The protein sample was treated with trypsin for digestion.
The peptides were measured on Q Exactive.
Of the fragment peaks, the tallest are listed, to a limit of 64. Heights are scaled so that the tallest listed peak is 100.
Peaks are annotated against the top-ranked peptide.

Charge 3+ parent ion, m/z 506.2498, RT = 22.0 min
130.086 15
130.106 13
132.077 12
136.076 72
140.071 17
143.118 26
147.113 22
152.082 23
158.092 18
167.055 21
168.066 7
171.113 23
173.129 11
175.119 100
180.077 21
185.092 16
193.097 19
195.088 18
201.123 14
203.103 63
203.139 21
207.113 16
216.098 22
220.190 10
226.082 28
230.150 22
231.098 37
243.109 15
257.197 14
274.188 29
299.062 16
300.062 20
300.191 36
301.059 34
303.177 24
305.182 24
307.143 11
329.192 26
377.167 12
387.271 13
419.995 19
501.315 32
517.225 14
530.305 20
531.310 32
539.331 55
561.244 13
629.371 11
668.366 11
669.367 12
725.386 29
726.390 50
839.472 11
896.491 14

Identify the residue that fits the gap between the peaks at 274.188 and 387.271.
The spacing of 113.083 matches leucine or isoleucine (L/I), whose residue mass is 113.084.

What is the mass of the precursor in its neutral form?
1515.728 Da = 3 × (m/z − 1.00728).

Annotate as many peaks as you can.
{"y1+": 175.119, "y2+": 274.188, "y3+": 387.271, "y4+": 501.315, "y5+": 629.371, "b2+": 231.098, "b5+": 517.225, "y1-NH3+": 158.092, "a2+": 203.103}

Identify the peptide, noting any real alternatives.
TETNAENQQNLVR - 0.99

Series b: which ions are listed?
b2 and b5.